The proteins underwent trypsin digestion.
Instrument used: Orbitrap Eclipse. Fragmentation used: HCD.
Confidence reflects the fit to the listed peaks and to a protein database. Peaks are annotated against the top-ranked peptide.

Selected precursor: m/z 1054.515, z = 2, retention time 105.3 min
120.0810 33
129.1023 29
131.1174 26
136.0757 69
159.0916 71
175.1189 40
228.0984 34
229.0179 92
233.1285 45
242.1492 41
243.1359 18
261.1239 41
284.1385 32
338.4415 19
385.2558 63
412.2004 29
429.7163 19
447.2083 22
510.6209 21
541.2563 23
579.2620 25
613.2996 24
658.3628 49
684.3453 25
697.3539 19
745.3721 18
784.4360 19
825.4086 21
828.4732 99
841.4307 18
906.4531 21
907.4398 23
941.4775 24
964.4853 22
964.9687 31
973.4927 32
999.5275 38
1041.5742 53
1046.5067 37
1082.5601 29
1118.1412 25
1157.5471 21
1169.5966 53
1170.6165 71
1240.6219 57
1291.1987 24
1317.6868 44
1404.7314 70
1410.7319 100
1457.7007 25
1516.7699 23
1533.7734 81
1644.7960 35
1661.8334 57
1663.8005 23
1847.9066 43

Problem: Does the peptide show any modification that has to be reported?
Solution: Yes, it bears carbamidomethylation on C13.

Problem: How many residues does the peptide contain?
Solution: 17 residues in total.

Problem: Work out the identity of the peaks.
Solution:
- y1, 175.1189
- y3, 385.2558
- y5, 658.3628
- y7, 828.4732
- y9, 1041.5742
- y10, 1170.6165
- y11, 1317.6868
- y12, 1404.7314
- y13, 1533.7734
- y14, 1661.8334
- y15, 1847.9066
- b2, 261.1239
- b3, 447.2083
- y13-NH3, 1516.7699
- y14-NH3, 1644.7960
- y16-NH3++, 964.4853
- a2, 233.1285
- PW internal, 284.1385
- PWQ internal, 412.2004
- imm(F), 120.0810
- imm(Y), 136.0757
- imm(W), 159.0916

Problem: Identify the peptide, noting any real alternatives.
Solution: YPWQESFENVAVC[Carbamidomethyl]LPLR
Confidence in the match: 0.99